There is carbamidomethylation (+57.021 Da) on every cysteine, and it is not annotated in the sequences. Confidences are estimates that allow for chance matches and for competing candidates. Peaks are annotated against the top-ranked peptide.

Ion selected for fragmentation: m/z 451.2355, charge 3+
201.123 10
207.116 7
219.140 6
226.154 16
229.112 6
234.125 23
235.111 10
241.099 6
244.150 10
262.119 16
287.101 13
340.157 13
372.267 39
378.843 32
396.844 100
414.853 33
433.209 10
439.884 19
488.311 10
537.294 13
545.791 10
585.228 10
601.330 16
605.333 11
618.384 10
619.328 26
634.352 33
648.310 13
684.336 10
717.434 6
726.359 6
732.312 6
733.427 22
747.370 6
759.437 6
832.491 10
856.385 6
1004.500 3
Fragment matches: 372.267 y3+ +PKK, 244.150 y4++ +D, 634.352 y5+ +F, 733.427 y6+ +V, 832.491 y7+ +V, 545.791 y9++ +EE, 619.328 y10++ +F, 262.119 b2+ +NF, 234.125 a2+
Proposed sequence: NFEEVVFDPKK
P(correct): 99%
Calculated monoisotopic mass: 1350.6820 Da
Precursor mass error: +2.0 ppm
Share of listed intensity explained: 31%
Bonds covered: 7 of 10
Residues the ladder does not order: P9-K11

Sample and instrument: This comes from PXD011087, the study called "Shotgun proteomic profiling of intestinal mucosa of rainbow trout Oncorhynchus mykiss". Species: Oncorhynchus mykiss. Sample details: material: posterior intestinal mucosa; treatment: mock exposure (sterile tryptic soya broth); time: 3 days post exposure; extract: FASP tryptic digest. Digestion of the proteins employed trypsin. Source instrument: TripleTOF 5600.